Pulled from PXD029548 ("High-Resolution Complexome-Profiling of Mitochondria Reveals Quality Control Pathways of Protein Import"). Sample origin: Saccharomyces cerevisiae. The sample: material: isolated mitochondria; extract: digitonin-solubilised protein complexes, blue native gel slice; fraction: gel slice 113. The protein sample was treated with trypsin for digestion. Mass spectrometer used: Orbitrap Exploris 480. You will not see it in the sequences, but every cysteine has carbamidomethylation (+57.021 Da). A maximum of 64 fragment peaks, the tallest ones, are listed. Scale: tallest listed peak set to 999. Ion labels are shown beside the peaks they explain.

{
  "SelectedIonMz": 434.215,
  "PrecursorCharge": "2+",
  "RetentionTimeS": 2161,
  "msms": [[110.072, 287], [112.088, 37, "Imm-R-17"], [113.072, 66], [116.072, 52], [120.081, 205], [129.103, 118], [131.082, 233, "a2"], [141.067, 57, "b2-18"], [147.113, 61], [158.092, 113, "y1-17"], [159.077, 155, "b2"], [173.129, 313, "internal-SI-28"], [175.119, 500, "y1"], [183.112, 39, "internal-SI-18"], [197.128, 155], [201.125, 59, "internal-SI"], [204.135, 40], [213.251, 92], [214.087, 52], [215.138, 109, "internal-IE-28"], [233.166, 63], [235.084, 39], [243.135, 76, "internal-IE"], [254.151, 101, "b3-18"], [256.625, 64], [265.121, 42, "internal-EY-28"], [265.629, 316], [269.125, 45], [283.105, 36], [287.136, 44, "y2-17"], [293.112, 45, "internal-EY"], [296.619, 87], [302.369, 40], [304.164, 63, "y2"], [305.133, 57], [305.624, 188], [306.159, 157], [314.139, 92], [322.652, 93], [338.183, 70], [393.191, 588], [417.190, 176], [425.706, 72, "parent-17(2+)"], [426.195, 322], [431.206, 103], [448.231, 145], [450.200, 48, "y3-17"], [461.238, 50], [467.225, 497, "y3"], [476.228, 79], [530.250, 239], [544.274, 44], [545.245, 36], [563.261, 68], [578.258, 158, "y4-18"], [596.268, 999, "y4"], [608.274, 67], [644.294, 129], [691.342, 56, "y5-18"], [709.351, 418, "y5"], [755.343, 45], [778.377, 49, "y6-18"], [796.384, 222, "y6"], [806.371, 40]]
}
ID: ASIEYER
Reliability: secure
Also possible: -
Modified residues: none; Molecular formula: C37H58N10O14; Calculated mass: 866.4134 Da; Intensity explained: 49%; From protein: Mitochondrial outer membrane protein OM45 (OM45, P16547); Taxon: Saccharomyces cerevisiae; Measured neutral mass: 866.415 Da; Stretches of unproven order: none